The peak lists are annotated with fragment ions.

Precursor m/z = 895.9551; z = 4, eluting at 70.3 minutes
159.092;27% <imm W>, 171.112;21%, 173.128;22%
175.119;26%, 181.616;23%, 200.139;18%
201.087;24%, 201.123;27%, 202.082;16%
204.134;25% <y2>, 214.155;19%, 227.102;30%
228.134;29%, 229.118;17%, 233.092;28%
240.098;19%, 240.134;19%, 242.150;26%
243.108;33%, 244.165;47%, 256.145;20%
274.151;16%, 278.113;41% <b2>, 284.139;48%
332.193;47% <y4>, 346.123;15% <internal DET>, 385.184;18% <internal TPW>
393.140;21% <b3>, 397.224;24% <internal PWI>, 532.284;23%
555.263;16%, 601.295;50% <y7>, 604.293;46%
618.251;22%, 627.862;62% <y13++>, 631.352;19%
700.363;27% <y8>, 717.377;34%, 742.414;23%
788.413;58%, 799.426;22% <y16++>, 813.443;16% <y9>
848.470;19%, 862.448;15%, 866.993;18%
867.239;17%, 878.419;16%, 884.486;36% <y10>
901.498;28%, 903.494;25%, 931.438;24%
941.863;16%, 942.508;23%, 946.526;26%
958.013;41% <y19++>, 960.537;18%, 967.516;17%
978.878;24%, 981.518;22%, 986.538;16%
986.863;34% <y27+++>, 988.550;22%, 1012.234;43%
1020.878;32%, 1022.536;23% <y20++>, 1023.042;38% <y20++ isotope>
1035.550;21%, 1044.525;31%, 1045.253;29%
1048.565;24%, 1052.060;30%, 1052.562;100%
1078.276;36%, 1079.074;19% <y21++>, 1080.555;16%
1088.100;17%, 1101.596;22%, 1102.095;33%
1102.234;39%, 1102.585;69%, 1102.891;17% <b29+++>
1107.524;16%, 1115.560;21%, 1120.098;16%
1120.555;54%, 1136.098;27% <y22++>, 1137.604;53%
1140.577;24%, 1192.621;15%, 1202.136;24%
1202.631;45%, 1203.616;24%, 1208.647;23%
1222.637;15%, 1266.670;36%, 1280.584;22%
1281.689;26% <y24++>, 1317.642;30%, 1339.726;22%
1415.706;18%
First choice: YNDETPWIYKNLEFGIDLDTRLALVGPN(+0.98)GAGK 95%
PTMs: deamidation on N28; Chemical formula: C163H246N40O51; Calculated mass: 3579.7886 Da; Bonds covered: 17 of 31; Precursor neutral mass: 3579.791 Da; Residues whose order the peaks leave open: Y1-N2, E4-T5, P6-I8, Y9-K10, F14-I16, D17-D19, T20-L22, G26-N28, G31-K32

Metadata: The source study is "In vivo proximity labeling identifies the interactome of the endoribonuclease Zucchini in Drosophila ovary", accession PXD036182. The sample analysed here came from Drosophila melanogaster. Recorded for this sample: material: ovary; genotype: transgenic Zucchini-TurboID; treatment: bait: Zucchini-TurboID; extract: streptavidin-enriched biotinylated peptides. Protease for the digest: trypsin. Which instrument and fragmentation? Orbitrap Eclipse and HCD.